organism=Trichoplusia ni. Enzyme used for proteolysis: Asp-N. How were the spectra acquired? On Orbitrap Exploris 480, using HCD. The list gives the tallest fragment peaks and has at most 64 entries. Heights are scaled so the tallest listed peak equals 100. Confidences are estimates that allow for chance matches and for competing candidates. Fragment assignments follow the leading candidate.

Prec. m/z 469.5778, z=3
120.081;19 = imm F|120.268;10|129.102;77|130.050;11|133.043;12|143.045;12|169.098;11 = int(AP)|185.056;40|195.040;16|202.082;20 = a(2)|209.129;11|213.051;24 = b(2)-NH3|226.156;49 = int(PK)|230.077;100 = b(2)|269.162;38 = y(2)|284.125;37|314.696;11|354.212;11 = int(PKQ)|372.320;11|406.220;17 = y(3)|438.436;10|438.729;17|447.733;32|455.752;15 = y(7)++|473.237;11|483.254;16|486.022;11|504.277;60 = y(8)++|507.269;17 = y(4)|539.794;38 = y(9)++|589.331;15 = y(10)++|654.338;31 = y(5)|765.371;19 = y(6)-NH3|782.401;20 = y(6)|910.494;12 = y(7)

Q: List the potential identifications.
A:
1. DNVAPKQFTHHI (very strong)

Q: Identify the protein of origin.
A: Broad-complex core protein isoforms 1/2/3/4/5-like (LOC113493520, A0A7E5VGB6), residues 304 to 315.

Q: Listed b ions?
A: b2.

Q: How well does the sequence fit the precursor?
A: Taking 469.5774 as the calculated m/z, the error equals +0.9 ppm.

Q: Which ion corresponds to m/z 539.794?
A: m/z 539.794 is identified as y(9)++, representing the last 9 residues (APKQFTHHI), charge 2+.